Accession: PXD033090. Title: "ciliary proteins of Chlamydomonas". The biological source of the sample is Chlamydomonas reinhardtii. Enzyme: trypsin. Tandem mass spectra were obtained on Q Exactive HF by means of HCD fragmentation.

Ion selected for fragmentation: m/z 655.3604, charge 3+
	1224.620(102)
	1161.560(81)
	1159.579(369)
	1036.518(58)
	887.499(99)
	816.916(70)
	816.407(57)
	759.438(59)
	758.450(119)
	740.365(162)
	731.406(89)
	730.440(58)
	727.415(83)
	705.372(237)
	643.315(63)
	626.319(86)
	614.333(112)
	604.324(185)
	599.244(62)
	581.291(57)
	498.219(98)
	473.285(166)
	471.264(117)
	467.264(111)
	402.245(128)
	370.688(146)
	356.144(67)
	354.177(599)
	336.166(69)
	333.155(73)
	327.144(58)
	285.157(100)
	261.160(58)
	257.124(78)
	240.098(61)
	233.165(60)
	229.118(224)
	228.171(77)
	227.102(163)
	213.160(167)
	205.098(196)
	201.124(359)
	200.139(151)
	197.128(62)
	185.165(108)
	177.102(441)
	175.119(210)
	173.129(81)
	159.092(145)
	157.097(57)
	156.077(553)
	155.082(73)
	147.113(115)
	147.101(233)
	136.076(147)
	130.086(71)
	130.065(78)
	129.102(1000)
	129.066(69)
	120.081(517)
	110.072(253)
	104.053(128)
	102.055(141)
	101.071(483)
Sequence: VEQGVVKPGDEVIFLPTH, high
Elemental formula: C90H142N22O27 | Theoretical neutral mass: 1963.0415 Da | Explained intensity: 38% | Measured neutral mass: 1963.059 Da | Peptide ends: one end was not made by the enzyme | Stretches of unproven order: V1-E2, Q3-K7, P8-V12
Fragment annotation:
- 101.071: Imm-Q
- 102.055: Imm-E
- 110.072: Imm-H
- 120.081: Imm-F
- 129.066: y2 2+
- 156.077: y1
- 201.124: a2
- 229.118: b2
- 257.124: y2
- 285.157: int(QGV)
- 336.166: y3-H2O
- 354.177: y3
- 467.264: y4
- 498.219: int(PGDEV)
- 614.333: y5
- 727.415: y6
- 1224.620: y11